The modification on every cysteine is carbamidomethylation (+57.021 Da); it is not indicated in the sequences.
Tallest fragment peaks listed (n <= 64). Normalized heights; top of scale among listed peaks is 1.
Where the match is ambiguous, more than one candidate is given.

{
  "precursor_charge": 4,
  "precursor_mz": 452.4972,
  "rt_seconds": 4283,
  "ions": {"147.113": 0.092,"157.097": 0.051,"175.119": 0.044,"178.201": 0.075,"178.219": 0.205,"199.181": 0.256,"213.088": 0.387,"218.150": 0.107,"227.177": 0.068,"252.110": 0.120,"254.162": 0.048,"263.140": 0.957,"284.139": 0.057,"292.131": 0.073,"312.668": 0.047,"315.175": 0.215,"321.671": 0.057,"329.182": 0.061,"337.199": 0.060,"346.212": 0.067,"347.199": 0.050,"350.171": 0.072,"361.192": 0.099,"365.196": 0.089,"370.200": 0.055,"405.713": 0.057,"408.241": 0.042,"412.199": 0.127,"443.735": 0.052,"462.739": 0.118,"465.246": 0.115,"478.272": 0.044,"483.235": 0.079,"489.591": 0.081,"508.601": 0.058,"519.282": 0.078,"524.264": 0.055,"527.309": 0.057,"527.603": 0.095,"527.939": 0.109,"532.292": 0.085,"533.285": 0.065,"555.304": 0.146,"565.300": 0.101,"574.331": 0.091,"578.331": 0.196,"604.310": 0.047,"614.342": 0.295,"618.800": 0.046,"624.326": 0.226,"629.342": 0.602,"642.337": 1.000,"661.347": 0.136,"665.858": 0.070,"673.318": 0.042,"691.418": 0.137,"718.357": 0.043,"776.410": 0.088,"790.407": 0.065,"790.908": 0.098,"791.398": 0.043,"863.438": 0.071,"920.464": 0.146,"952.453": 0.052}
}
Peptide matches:
#1 ILGGHLD(-18.01)AKGSFPWQAK (80%)
Peak assignments: 147.113 = y1, 218.150 = y2, 346.212 = y3, 532.292 = y4, 629.342 = y5, 315.175 = y5(2+), 776.410 = y6, 863.438 = y7, 920.464 = y8, 489.591 = y13(3+), 508.601 = y14(3+), 790.908 = y15(2+), 527.603 = y15(3+), 565.300 = y16(3+), 227.177 = b2, 478.272 = b5, 329.182 = y3-17, 199.181 = a2, 252.110 = int GGH, 292.131 = int GSF, 365.196 = int LGGH, 412.199 = int PWQ, 483.235 = int PWQA, 527.939 = y15(3+)+i

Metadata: Species sampled: Macaca mulatta. Sample details: material: depleted plasma; health: cortical injury of primary motor cortex; time: 14 days after injury (before second infusion). The sample was digested using trypsin. These are HCD spectra acquired on Orbitrap Fusion Lumos.